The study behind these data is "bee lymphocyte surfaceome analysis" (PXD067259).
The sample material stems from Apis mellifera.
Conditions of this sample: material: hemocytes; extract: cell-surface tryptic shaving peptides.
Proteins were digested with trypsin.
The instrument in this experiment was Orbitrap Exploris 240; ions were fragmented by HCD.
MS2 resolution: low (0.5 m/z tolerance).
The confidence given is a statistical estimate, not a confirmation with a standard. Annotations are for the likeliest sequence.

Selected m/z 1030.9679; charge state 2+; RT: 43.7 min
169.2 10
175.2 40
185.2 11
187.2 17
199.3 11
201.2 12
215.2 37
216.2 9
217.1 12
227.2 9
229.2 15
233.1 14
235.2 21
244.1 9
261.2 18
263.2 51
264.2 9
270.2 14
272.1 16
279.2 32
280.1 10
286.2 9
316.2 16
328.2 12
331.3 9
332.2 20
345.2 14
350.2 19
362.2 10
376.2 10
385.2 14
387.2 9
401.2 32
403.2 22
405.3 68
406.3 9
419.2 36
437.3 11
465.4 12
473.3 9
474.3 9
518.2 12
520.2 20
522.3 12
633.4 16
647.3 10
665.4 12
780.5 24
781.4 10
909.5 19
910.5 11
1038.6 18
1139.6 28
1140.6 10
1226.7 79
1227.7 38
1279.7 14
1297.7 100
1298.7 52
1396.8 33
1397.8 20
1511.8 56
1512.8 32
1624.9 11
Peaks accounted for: y1 = 175.2; y3 = 405.3; y4 = 520.2; y5 = 633.4; y6 = 780.5; y7 = 909.5; y8 = 1038.6; y9 = 1139.6; y10 = 1226.7; y11 = 1297.7; y12 = 1396.8; y13 = 1511.8; y14 = 1624.9; b2 = 263.2; b3 = 350.2; b4 = 437.3; b6 = 665.4; y2-H2O = 286.2; y3-H2O = 387.2; y11-H2O = 1279.7; b3-H2O = 332.2; b4-H2O = 419.2; b6-H2O = 647.3; a2 = 235.2; a5 = 522.3; y3 isotope = 406.3; y6 isotope = 781.4; y7 isotope = 910.5; y9 isotope = 1140.6; y10 isotope = 1227.7; y11 isotope = 1298.7; y12 isotope = 1397.8; y13 isotope = 1512.8
Putative IDs:
1. FDSSIDVASTEEFLDTER (high)
Theoretical neutral mass: 2059.9222 Da | Precursor mass error: -0.5 ppm | Cleavages seen: 15 of 17 | Species: Apis mellifera | Residues the ladder does not order: F1-D2, T16-E17